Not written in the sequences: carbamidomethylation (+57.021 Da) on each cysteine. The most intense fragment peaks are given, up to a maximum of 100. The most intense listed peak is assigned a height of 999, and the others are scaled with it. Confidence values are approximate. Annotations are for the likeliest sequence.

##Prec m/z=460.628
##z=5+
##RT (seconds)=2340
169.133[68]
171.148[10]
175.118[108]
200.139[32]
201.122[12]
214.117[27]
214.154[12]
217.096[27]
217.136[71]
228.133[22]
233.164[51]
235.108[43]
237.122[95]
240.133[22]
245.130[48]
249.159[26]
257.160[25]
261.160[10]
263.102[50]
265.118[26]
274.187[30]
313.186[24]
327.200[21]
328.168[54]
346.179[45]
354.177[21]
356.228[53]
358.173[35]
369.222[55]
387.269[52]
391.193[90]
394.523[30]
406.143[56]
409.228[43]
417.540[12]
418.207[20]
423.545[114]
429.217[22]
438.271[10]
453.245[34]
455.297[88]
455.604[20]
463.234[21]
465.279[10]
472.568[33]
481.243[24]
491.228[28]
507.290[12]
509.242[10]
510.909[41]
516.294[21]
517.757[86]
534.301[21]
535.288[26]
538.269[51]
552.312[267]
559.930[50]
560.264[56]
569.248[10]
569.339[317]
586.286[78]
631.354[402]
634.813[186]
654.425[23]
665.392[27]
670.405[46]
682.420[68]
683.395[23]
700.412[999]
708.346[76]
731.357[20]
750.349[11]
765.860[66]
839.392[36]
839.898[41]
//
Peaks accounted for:
175.118: y1
217.136: a2
245.130: b2
328.168: b3-18
346.179: b3
391.193: y10(3+)
409.228: y3
423.545: y11(3+)
472.568: y12(3+)
481.243: a4
491.228: b4-18
509.242: b4
510.909: y13(3+)
517.757: y9(2+)
538.269: y4
559.930: y14(3+)
560.264: y14(3+) 13C
586.286: y10(2+)
634.813: y11(2+)
708.346: y12(2+)
750.349: y6
765.860: y13(2+)
839.392: y14(2+)
839.898: y14(2+) 13C
Best candidate: IMTYLFDFPHGARPDEPHR
Chance of being right: 0.99
Mods: none
Formula: C105H151N29O28S
Monoisotopic mass: 2298.1004 Da
Measured neutral mass: 2298.104 Da

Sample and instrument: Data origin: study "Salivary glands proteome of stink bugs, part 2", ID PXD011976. Biological source: Nezara viridula. Recorded for this sample: material: salivary glands; sex and stage: mature female; extract: soluble protein extract, trypsin digest. The protein sample was treated with trypsin for digestion. The mass spectrometer was Q Exactive Plus.